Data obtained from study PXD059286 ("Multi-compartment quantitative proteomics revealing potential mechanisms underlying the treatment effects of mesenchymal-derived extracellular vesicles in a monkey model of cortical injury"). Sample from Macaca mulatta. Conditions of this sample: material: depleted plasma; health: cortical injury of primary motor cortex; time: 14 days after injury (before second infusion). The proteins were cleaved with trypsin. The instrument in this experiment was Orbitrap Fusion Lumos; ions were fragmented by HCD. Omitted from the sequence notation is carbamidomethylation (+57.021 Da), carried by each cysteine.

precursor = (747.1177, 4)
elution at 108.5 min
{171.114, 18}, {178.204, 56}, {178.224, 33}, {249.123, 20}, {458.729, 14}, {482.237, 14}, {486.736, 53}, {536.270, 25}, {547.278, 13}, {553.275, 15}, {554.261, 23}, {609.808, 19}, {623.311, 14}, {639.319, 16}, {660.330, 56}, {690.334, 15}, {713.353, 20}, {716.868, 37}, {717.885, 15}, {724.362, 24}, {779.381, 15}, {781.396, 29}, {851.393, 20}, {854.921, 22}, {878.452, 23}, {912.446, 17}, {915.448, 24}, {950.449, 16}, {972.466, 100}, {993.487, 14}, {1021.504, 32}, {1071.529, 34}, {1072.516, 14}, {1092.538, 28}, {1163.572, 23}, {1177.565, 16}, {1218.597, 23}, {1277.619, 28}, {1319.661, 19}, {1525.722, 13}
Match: AVDTVHTPEAAANFELTFVGPQHAGSYR
Conf.: very high
Lower-ranked matches: none found
Elemental formula: C133H197N37O42
Calculated mass: 2984.4417 Da
Precursor error: +0.0 ppm
Backbone bonds with an ion: 18 of 27
Precursor neutral mass: 2984.442 Da
Order taken from the database: A1-V2, D3-H6, P8-E9, P21-Q22, G25-R28
Assignments: 972.466: y9, 660.330: y12^2, 486.736: y9^2, 716.868: y13^2, 1071.529: y10, 1021.504: b10, 781.396: y14^2, 1092.538: b11, 1277.619: b13, 536.270: y10^2, 724.362: b7, 915.448: y8, 1218.597: y11, 554.261: internal PEAAAN, 1163.572: b12, 854.921: y15^2, 249.123: internal TF, 609.808: y11^2, 1319.661: y12, 171.114: b2, 639.319: b13^2, 950.449: b9, 690.334: y6, 553.275: y5, 482.237: y4, 623.311: b6